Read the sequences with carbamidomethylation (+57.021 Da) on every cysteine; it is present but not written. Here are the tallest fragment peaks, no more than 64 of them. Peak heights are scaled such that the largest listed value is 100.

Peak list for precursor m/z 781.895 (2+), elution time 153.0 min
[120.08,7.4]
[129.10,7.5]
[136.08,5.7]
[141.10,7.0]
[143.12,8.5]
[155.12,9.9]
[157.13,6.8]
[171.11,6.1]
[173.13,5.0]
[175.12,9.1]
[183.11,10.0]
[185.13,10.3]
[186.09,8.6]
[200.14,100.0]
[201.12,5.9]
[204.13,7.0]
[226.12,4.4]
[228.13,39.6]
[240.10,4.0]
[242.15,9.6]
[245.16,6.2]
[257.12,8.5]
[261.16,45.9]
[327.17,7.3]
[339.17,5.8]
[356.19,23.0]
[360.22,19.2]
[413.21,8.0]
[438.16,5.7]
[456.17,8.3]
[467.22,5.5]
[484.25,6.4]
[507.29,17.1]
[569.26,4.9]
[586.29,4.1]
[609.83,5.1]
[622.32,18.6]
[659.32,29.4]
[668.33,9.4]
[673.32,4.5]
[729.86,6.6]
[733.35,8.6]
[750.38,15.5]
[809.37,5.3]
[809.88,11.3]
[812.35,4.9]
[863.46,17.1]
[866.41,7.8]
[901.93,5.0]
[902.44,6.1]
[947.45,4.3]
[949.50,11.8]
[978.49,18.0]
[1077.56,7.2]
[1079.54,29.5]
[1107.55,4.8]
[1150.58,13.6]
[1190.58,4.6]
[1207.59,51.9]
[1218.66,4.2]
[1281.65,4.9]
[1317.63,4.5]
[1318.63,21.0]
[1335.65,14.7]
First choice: no reliable match
Measured neutral mass: 1561.775 Da

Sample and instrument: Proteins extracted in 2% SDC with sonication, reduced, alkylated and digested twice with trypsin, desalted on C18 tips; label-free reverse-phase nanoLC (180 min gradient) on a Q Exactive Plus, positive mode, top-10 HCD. Sample conditions: organism: Synechococcus; treatment: uninfected. Cleavage enzyme: trypsin. The experiment used HCD for fragmentation.